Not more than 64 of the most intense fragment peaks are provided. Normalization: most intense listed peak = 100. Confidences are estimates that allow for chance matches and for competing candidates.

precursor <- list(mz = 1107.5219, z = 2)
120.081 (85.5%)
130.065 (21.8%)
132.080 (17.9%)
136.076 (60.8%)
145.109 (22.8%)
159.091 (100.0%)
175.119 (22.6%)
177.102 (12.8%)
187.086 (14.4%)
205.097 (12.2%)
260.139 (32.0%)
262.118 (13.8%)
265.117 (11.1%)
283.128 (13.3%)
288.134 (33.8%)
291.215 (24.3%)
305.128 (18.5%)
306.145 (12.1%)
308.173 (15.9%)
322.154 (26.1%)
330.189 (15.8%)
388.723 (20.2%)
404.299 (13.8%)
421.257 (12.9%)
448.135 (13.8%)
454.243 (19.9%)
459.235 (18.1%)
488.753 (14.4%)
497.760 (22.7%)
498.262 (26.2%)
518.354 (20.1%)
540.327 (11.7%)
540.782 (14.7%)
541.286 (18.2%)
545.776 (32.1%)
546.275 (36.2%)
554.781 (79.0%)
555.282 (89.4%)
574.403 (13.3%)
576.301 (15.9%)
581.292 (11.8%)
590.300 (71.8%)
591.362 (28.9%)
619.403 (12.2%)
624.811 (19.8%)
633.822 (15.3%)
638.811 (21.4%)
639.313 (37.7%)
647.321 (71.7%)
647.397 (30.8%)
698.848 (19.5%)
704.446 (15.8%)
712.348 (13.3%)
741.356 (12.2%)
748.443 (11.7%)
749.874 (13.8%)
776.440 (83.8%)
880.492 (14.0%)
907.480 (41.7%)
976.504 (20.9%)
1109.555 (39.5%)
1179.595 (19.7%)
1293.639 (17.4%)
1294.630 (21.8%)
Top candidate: (itraq4)-TK(itraq4)EEMSNANFGFTWYT
Estimated probability: 90%
Could also be: none in contention
Intensity explained: 49% | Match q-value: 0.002 | Species: Mus musculus
Fragment annotation:
mz,ion
283.128,y2
518.354,b2
647.397,b3
776.440,b4
907.480,b5
1179.595,b8
590.300,b8 2+
1293.639,b9
647.321,b9 2+
265.117,y2-H2O
976.504,b6-H2O
581.292,b8-H2O 2+
638.811,b9-NH3 2+
712.348,b10-NH3 2+
619.403,a3
748.443,a4
177.102,int. FG-CO
205.097,int. FG
260.139,int. TW-CO
262.118,int. NF
288.134,int. TW
306.145,int. GFT
120.081,F immonium
136.076,Y immonium
159.091,W immonium
145.109,tag ion

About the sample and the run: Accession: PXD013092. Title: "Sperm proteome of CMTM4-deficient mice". The sample under study is from Mus musculus. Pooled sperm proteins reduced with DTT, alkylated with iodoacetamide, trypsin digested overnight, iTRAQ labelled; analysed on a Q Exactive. Conditions of this sample: material: sperm; itraq mix: Cmtm4 knockout and wild type. Protease used: trypsin. Recorded on Q Exactive.